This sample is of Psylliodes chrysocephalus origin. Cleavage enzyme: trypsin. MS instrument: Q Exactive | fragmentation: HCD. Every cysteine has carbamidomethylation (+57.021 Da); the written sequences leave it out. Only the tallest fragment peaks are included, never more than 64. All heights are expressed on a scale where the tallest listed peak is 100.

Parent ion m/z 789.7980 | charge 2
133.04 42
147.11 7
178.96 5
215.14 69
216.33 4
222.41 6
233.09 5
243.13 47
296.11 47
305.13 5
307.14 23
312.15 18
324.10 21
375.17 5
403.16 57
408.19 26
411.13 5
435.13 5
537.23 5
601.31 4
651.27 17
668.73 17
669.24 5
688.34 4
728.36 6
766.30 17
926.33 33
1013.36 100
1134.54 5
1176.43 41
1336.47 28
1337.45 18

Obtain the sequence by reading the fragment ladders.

With a charge of 2+, the precursor at m/z 789.7980 amounts to 1577.581 Da as a neutral molecule.

From the C-terminus, the y series, with water plus one proton (19.018) as its origin:
y1 147.11: +128.09 = K
y2 307.14: +160.03 = C(+57.02)
y3 408.19: +101.05 = T
y4 537.23: +129.04 = E
y5 651.27: +114.04 = N
y6 766.30: +115.03 = D
y7 926.33: +160.03 = C(+57.02)
y8 1013.36: +87.03 = S
y9 1176.43: +163.07 = Y
y10 1336.47: +160.04 = C(+57.02)
The gap from the last y ion to the whole peptide (MH+) is 242.12, which corresponds to a gap that fits E + L/I, or K + N, or N + Q (order open)

b series from the N-terminal end, starting value H+ (1.007):
b2 243.13: +242.12 = a gap that fits E + L/I, or K + N (order open)
b3 403.16: +160.03 = C(+57.02)

What the steps support is (242.12 Da)CYSCDNETCK; they leave the rest open.

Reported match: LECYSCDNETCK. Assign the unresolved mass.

242.12 = LE (calculated 242.127)
The peptide's calculated mass is 1577.580 Da.

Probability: 99%
Fragment annotation: {"imm C(cam)": 133.04, "y1": 147.11, "a2": 215.14, "b2": 243.13, "CY-CO internal": 296.11, "y2": 307.14, "CY internal": 324.10, "a3": 375.17, "b3": 403.16, "y3": 408.19, "CYS internal": 411.13, "y4": 537.23, "y5": 651.27, "y10++": 668.73, "y6": 766.30, "y7": 926.33, "y8": 1013.36, "y9": 1176.43, "y10": 1336.47}